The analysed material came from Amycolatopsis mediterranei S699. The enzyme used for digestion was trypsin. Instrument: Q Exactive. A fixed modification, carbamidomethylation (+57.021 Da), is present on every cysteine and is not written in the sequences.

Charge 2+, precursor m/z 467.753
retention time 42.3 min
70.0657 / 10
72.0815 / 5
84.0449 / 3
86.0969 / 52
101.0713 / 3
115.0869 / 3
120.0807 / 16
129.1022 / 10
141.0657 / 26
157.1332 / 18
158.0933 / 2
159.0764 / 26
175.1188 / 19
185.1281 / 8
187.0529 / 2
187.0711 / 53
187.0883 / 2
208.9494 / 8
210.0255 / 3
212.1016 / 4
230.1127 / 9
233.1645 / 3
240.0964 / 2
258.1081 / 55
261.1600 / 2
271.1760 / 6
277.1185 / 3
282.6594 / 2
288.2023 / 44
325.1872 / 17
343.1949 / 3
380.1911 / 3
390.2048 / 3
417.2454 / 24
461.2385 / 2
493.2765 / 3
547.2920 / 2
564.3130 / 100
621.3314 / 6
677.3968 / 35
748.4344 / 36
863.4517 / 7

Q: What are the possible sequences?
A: ADALFEIR, 0.99

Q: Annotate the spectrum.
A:
y1	175.12
y2	288.20
y3	417.25
y4	564.31
y4^2	282.66
y5	677.40
y6	748.43
b2	187.07
b3	258.11
y1-17	158.09
y2-17	271.18
y4-17	547.29
b3-18	240.10
a2	159.08
a3	230.11
int AL-28	157.13
int AL	185.13
int LF-28	233.16
int LF	261.16
int FE	277.12
int LFE	390.20
int ALFE	461.24
imm. E-18	84.04
imm. L/I	86.10
imm. F	120.08

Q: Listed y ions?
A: y1, y2, y3, y4, y5 and y6.

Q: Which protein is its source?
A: FO synthase (fbiC, A0A9R0P3F5), residues 251 to 258.

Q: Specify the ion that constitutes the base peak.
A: The peak at m/z 564.3130 belongs to y4, i.e. the last 4 residues (FEIR), charge 1+.

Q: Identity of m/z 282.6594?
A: The peak at m/z 282.6594 is the ion y4^2, which here means the last 4 residues (FEIR), charge 2+.